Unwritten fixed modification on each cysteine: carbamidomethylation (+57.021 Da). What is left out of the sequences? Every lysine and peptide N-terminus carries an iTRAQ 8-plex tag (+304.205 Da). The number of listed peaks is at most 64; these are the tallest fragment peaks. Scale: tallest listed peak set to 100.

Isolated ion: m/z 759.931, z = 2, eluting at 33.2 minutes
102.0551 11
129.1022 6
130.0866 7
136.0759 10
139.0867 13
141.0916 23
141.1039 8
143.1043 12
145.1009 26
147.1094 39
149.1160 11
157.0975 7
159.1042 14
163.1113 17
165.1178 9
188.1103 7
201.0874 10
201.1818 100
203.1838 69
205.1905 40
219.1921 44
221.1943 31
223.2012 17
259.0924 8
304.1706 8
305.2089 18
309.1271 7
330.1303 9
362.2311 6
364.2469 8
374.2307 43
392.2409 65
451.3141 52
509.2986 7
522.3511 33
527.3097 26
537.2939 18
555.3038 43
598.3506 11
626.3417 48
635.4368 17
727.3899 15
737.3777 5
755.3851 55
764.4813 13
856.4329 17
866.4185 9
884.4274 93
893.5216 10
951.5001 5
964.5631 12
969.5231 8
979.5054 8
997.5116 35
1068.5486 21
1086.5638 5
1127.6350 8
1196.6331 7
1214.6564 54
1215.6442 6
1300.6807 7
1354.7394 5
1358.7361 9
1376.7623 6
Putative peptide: SYAEELAK (near certain)
Bonds covered: 7 of 7
Precursor neutral mass: 1517.847 Da
Order not shown by the fragments: none
Annotated peaks: b5+ = 884.4274, b1+ = 392.2409, b4+ = 755.3851, y1+ = 451.3141, b3+ = 626.3417, b2+ = 555.3038, y4-NH3++ = 374.2307, b6+ = 997.5116, y2+ = 522.3511, a2+ = 527.3097, b7+ = 1068.5486, b2-H2O+ = 537.2939, tag ion = 305.2089, y3+ = 635.4368, a5+ = 856.4329, a4+ = 727.3899, y4+ = 764.4813, y6+ = 964.5631, Imm-E = 102.0551, a3+ = 598.3506, Imm-Y = 136.0759, internal AE = 201.0874, y5+ = 893.5216, b5-H2O+ = 866.4185, internal AEE = 330.1303, a1+ = 364.2469, internal EE = 259.0924, b6-H2O+ = 979.5054, y7+ = 1127.6350, b4-H2O+ = 737.3777

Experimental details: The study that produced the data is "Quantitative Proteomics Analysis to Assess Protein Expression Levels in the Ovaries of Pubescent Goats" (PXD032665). organism=Capra hircus. Sample conditions: strain: Anhui white goat; material: ovary; itraq mix: prepubertal and pubertal ovaries. The protease here was trypsin. Recorded on Q Exactive HF.